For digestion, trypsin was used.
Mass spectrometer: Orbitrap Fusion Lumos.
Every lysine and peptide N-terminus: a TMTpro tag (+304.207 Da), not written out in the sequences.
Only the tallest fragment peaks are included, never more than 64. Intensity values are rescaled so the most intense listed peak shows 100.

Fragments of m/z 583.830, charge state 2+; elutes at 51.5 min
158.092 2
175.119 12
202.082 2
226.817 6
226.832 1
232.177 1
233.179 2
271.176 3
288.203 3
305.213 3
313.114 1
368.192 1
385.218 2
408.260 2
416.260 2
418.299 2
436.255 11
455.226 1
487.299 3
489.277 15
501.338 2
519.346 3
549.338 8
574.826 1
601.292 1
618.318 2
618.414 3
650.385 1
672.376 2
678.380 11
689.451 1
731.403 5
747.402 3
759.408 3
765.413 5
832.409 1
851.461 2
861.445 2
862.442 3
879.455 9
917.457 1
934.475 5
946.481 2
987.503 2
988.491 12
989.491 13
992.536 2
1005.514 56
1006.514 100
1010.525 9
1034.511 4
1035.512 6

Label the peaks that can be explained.
158.09: y1-NH3; 175.12: y1; 271.18: y2-NH3; 288.20: y2; 305.21: intact tag; 385.22: y3-NH3; 408.26: a1; 436.26: b1; 489.28: y4; 549.34: b2; 574.83: prec-H2O 2+; 601.29: y5-NH3; 618.32: y5; 650.39: a3; 678.38: b3; 731.40: y6; 747.40: b4-H2O; 765.41: b4; 851.46: a5; 861.45: b5-H2O; 879.46: b5; 992.54: b6

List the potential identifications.
MIESNLR
Probability: 99%
Probable co-eluting peptide: ITVAGGGESGQAGAIR (3+), giving 416.26: y4; 487.30: y5; 519.35: b2; 618.41: b3; 672.38: y7; 689.45: b4; 759.41: y8